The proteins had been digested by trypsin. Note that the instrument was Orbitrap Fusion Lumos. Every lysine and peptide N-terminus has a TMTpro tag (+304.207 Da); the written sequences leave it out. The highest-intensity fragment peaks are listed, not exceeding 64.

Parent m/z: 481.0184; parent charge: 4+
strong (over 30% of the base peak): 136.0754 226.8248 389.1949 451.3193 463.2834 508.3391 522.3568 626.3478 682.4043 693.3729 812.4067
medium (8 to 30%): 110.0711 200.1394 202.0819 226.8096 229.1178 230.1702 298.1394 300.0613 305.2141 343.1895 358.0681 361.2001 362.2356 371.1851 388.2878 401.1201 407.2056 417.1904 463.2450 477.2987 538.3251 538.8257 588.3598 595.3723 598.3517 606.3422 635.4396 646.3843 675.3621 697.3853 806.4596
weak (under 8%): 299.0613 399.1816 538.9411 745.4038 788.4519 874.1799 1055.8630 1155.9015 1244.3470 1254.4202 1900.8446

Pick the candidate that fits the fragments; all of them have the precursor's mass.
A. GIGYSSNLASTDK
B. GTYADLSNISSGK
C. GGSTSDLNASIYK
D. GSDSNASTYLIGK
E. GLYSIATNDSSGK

Option B: GTYADLSNISSGK.

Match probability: 99%
Peak assignments: {"Y immonium": 136.0754, "whole tag": 305.2141, "b1": 362.2356, "y1": 451.3193, "b2": 463.2834, "y2": 508.3391, "y3": 595.3723, "a3": 598.3517, "b3": 626.3478, "y4": 682.4043, "b4": 697.3853, "b5": 812.4067}